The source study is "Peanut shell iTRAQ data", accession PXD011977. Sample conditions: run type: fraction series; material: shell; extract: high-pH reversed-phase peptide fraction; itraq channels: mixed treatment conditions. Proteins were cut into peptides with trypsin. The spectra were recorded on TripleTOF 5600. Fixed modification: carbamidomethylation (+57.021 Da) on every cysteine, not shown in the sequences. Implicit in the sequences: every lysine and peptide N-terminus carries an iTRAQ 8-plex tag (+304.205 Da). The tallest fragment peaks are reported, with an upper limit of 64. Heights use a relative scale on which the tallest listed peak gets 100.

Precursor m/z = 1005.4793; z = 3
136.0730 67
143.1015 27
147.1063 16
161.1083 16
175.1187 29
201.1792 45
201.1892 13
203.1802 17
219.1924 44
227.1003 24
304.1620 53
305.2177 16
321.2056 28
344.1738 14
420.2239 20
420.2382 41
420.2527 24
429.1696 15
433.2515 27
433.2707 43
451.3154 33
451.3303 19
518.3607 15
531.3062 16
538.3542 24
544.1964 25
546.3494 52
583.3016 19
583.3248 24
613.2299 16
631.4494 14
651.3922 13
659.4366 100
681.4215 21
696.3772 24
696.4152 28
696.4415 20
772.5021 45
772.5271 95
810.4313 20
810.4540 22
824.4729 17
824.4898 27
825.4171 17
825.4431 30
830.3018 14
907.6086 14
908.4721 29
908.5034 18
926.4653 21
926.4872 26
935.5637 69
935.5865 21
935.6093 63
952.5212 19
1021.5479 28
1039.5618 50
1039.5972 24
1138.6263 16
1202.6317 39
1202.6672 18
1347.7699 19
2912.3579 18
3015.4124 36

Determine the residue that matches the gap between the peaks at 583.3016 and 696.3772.
A gap of 113.0756 fits leucine or isoleucine (L/I), residue mass 113.0841.

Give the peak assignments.
- 451.3154: y1
- 538.3542: y2
- 696.4152: y4
- 824.4729: y6
- 952.5212: y8
- 420.2382: b1
- 583.3016: b2
- 696.3772: b3
- 825.4171: b4
- 926.4872: b5
- 1039.5618: b6
- 1202.6317: b7
- 908.4721: b5-H2O
- 1021.5479: b6-H2O
- 136.0730: immonium Y

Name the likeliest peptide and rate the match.
- DYLETLYYGEYM(+15.99)NSGAGAGTSK (98%)

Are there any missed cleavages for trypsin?
Count: 0.

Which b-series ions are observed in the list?
b1, b2, b3, b4, b5, b6 and b7.